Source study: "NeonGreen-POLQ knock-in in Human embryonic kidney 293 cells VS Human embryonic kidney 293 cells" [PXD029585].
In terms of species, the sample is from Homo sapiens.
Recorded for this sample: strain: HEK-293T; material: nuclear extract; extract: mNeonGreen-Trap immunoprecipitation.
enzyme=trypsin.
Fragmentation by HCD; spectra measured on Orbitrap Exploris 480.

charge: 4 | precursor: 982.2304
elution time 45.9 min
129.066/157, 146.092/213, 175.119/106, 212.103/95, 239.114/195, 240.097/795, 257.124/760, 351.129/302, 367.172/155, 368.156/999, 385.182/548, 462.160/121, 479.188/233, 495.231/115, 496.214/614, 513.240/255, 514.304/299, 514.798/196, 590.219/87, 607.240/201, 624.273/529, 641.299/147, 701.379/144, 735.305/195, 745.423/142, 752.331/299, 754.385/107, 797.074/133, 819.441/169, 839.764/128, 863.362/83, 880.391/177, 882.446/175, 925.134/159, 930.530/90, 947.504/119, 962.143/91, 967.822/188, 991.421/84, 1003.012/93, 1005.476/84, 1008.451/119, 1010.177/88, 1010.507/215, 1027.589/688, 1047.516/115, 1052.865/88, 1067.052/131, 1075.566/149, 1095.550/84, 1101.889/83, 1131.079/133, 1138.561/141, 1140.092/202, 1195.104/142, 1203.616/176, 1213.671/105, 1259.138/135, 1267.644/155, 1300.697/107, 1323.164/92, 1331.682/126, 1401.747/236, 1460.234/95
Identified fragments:
368.16,b3
240.10,b2
257.12,internal QQ
1027.59,y9
496.21,b4
385.18,internal QQQ
624.27,b5
351.13,b3-NH3
514.30,y9^2
752.33,b6
513.24,internal QQQQ
1401.75,y12
479.19,b4-NH3
735.31,b6-NH3
880.39,b7
1203.62,y20^2
819.44,y14^2
1267.64,y21^2
1075.57,y18^2
701.38,y12^2
745.42,y6
1195.10,y20-NH3^2
1259.14,y21-NH3^2
1131.08,y19-NH3^2
1067.05,y18-NH3^2
1331.68,y22^2
947.50,y16^2
1008.45,b8
1300.70,y11
175.12,y1
1213.67,y10
212.10,a2
1003.01,y17-NH3^2
1323.16,y22-NH3^2
930.53,y8
991.42,b8-NH3
863.36,b7-NH3
Proposed peptide: (pyro)-QQQQQQQQQQQQQQQQQQHVTSWPGKQVETLR
Probability: 99%
Modifications: cyclisation to pyroglutamate on the N-terminus; Molecular formula: C163H257N57O57; Calculated mass: 3924.8964 Da; Precursor error: -1.0 ppm; Matched intensity: 72%; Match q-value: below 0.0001; Protein match: Vascular endothelial zinc finger 1 (VEZF1, Q14119); Species: Homo sapiens; Measured neutral mass: 3924.892 Da; Residues whose order the peaks leave open: Q1-Q2, H19-V20, G25-K26, Q27-L31